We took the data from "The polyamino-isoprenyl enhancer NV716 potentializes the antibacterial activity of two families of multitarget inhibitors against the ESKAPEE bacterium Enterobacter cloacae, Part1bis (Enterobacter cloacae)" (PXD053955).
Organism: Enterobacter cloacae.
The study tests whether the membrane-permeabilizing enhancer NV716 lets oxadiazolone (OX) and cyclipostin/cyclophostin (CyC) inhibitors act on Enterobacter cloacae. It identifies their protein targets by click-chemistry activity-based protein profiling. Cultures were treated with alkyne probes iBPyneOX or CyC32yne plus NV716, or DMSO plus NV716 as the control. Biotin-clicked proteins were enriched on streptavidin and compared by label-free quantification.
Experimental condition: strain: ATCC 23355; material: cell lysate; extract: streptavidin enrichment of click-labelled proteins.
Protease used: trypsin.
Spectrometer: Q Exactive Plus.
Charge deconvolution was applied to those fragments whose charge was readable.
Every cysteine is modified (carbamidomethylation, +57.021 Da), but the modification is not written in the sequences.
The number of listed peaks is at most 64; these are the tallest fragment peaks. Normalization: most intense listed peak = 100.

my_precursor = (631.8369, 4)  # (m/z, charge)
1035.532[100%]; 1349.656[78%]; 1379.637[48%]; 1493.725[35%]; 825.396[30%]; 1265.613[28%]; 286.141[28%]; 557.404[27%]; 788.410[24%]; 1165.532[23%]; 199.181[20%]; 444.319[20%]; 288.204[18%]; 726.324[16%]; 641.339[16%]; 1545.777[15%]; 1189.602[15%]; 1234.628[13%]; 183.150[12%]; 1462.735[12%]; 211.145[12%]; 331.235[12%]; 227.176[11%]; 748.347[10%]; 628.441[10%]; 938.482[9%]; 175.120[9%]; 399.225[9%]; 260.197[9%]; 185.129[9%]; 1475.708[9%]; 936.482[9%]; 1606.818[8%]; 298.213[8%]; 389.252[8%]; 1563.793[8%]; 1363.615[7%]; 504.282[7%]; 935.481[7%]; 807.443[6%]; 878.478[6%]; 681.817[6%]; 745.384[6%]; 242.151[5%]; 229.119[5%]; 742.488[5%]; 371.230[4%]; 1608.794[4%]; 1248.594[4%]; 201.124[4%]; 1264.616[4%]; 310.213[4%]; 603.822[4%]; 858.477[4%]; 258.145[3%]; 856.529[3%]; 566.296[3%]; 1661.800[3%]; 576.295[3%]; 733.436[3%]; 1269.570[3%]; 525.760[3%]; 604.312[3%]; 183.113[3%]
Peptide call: unknown